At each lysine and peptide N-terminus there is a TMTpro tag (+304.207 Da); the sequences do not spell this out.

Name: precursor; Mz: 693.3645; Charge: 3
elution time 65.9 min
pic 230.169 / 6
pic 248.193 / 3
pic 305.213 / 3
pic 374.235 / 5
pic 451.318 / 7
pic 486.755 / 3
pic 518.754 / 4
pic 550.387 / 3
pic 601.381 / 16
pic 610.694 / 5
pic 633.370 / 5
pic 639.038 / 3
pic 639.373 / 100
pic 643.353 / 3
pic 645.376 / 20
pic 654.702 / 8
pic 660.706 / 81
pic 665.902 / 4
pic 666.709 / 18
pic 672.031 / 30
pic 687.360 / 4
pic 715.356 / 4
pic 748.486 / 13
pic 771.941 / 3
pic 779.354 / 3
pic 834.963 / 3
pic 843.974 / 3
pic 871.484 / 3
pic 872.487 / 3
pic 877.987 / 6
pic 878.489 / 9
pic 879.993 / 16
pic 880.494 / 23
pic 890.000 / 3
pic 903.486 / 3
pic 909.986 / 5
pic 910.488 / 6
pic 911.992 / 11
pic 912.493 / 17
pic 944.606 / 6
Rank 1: S[Phospho]M[Oxidation]EETRPVPTVK
Reliability: 0.85
Mods: phosphorylation on S1 and oxidation on M2
Elemental formula: C74[13C]14H151N18[15N]4O30PS
Precursor error: -2.8 ppm
Explained intensity: 37%
Cleavages seen: 6 of 11
Measured neutral mass: 2077.072 Da
Order taken from the database: S1-E3, T5-R6, P7-V8, P9-T10
Peak assignments:
pic 230.169 / 6 ?
pic 248.193 / 3 ?
pic 305.213 / 3 cleaved tag
pic 374.235 / 5 ?
pic 451.318 / 7 y_1
pic 486.755 / 3 ?
pic 518.754 / 4 b_6-H3PO4^2
pic 550.387 / 3 y_2
pic 601.381 / 16 y_8^2
pic 610.694 / 5 ?
pic 633.370 / 5 ?
pic 639.038 / 3 ?
pic 639.373 / 100 ?
pic 643.353 / 3 ?
pic 645.376 / 20 ?
pic 654.702 / 8 ?
pic 660.706 / 81 parent-H3PO4^3
pic 665.902 / 4 y_9^2
pic 666.709 / 18 ?
pic 672.031 / 30 parent-CH4SO^3
pic 687.360 / 4 parent-H2O^3
pic 715.356 / 4 ?
pic 748.486 / 13 y_4
pic 771.941 / 3 ?
pic 779.354 / 3 b_4-H3PO4
pic 834.963 / 3 ?
pic 843.974 / 3 ?
pic 871.484 / 3 ?
pic 872.487 / 3 ?
pic 877.987 / 6 ?
pic 878.489 / 9 ?
pic 879.993 / 16 ?
pic 880.494 / 23 ?
pic 890.000 / 3 ?
pic 903.486 / 3 ?
pic 909.986 / 5 ?
pic 910.488 / 6 ?
pic 911.992 / 11 ?
pic 912.493 / 17 ?
pic 944.606 / 6 y_6

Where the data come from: Conditions of this sample: fraction: 5. The protein sample was treated with trypsin for digestion. Method used for fragmentation: HCD.